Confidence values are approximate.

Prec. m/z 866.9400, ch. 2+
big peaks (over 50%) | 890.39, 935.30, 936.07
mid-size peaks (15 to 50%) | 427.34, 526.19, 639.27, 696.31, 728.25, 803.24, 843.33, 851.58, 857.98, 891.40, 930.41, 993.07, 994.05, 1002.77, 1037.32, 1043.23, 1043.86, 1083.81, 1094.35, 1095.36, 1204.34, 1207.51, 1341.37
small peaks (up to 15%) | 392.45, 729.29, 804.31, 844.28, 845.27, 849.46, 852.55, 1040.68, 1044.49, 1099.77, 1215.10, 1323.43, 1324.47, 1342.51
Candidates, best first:
* [+42.0106]-AQQGVLGFSPNTVMNK [high, 90%]
Chemical formula: C75H121N21O24S
Explained intensity: 42%
Bonds covered: 5 of 15
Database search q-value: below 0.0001
Fragment matches: 803.24: y(7) | 890.39: y(8) | 1037.32: y(9) | 1094.35: y(10) | 1207.51: y(11) | 526.19: b(5) | 639.27: b(6) | 696.31: b(7) | 843.33: b(8) | 930.41: b(9) | 857.98: p-H2O 2+ | 804.31: y(7) 13C | 844.28: b(8) 13C | 891.40: y(8) 13C | 1095.36: y(10) 13C

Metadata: Organism(s): Bemisia tabaci. Peptides were produced with trypsin as the protease. The mass spectrometer used for acquisition was LTQ Orbitrap Velos. Fragments were measured at unit resolution, so match them within 0.5 m/z.